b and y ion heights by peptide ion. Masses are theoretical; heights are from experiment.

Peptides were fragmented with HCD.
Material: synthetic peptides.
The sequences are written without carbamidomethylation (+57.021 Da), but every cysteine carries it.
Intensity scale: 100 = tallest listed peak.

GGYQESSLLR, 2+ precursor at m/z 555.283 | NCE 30
175.119	15	y1
278.114	19	b3
288.203	14	y2
401.287	9	y3
406.172	5	b4
416.730	8	y7^2
488.319	20	y4
498.261	4	y8^2
535.215	5	b5
575.351	70	y5
704.394	100	y6
832.452	43	y7

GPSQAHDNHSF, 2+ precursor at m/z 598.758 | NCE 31
155.081	31	b2
166.086	7	y1
242.114	25	b3
253.118	34	y2
370.172	11	b4
390.177	10	y3
441.209	10	b5
472.702	65	b9^2
504.220	17	y4
516.218	100	b10^2
521.720	10	y9^2
570.247	11	y10^2
578.268	16	b6
619.247	18	y5
693.295	24	b7
756.306	45	y6
807.338	17	b8
827.343	42	y7
944.397	24	b9
955.402	9	y8
1042.434	29	y9

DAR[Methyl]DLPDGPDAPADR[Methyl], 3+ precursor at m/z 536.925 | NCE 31
189.135	16	y1
236.629	25	y4^2
272.148	3	y5^2
304.162	3	y2
341.680	5	b6^2
357.188	2	b3
375.199	12	y3
378.188	19	y7^2
406.698	3	y8^2
427.704	3	b8^2
472.251	100	y4
512.738	4	y10^2
533.744	1	b10^2
543.289	34	y5
569.280	1	y11^2
585.299	63	b5
658.315	28	y6
682.352	4	b6
755.368	11	y7
797.379	30	b7
812.390	7	y8
854.400	39	b8
927.417	6	y9
1066.480	7	b10
1137.517	2	b11

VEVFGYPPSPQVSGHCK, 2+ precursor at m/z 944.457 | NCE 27
229.118	8	b2
307.143	2	y2
328.187	9	b3
475.255	2	b4
501.224	1	y4
532.277	5	b5
588.256	4	y5
597.290	39	y11^2
678.822	1	y12^2
695.340	12	b6
707.333	2	y13^2
780.867	5	y14^2
792.393	1	b7
830.401	3	y15^2
912.436	8	y8
999.468	4	y9
1096.520	11	y10
1193.573	100	y11
1356.636	3	y12
1413.658	8	y13
1560.726	3	y14

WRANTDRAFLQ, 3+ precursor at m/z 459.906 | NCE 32
147.076	52	y1
260.160	9	y2
343.188	5	b2
450.725	36	b7^2
486.244	39	b8^2
528.268	4	b4
559.778	100	b9^2
596.315	2	y10^2
616.320	32	b10^2
629.315	2	b5
744.342	13	b6
749.394	2	y6
971.481	1	b8
1118.549	2	b9